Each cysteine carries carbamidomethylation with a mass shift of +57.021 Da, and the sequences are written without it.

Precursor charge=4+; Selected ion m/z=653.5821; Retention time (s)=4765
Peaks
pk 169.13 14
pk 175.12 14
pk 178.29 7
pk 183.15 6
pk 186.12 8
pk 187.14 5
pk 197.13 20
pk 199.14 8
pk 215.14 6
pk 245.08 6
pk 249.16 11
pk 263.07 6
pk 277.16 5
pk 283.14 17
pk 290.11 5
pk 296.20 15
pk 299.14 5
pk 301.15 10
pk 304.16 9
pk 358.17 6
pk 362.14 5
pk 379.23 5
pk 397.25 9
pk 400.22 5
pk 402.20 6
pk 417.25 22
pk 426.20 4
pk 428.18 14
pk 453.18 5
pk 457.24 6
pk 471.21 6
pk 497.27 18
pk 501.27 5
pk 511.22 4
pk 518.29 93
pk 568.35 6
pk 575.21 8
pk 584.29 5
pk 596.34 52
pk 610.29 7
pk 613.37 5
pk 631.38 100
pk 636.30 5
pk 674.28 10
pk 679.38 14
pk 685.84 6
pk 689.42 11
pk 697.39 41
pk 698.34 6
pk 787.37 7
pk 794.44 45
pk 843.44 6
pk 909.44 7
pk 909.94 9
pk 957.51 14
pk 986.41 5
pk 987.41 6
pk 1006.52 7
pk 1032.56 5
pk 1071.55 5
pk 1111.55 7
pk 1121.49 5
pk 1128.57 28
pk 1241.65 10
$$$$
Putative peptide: DGKPVVTPSQDM(ox)VLGNYYLTLER
Confidence: almost certain
Could also be: none found
Modifications: oxidation on M12; Molecular formula: C115H183N29O38S; Calculated monoisotopic mass: 2610.3000 Da; Measured neutral mass: 2610.299 Da; Residues the ladder does not order: D1-K3, P4-V5, S9-M12
Ion assignments: 631.38 (y5); 518.29 (y4); 596.34 (b6); 794.44 (b8); 697.39 (b7); 1128.57 (y9); 417.25 (y3); 197.13 (internal-PV); 497.27 (b5); 283.14 (b3-H2O); 296.20 (internal-PVV); 957.51 (y7); 169.13 (internal-PV-CO); 428.18 (internal-PSQD); 175.12 (y1); 679.38 (b7-H2O); 249.16 (internal-YL-CO); 674.28 (internal-PSQDM(ox)V); 301.15 (b3); 1241.65 (y10); 304.16 (y2); 397.25 (internal-PVVT); 909.94 (b17++ isotope); 575.21 (internal-PSQDM(ox)); 199.14 (internal-VV); 186.12 (internal-GK); 1111.55 (y9-NH3); 909.44 (b17++); 685.84 (b13++); 263.07 (internal-DM(ox)); 568.35 (a6); 215.14 (internal-LT); 1071.55 (y8); 613.37 (y5-H2O); 636.30 (b12++); 362.14 (internal-DM(ox)V); 277.16 (internal-YL); 501.27 (y4-NH3); 187.14 (internal-LT-CO); 400.22 (y3-NH3)

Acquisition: Recorded for this sample: organism: Bacillus subtilis; material: purified RNA polymerase complex; genotype: RNAP from helD and rpoE (delta) deletion strain; treatment: delta and HelD added; extract: unfractionated digest (10%). Digested with trypsin. For these measurements the instrument was Orbitrap Fusion Lumos.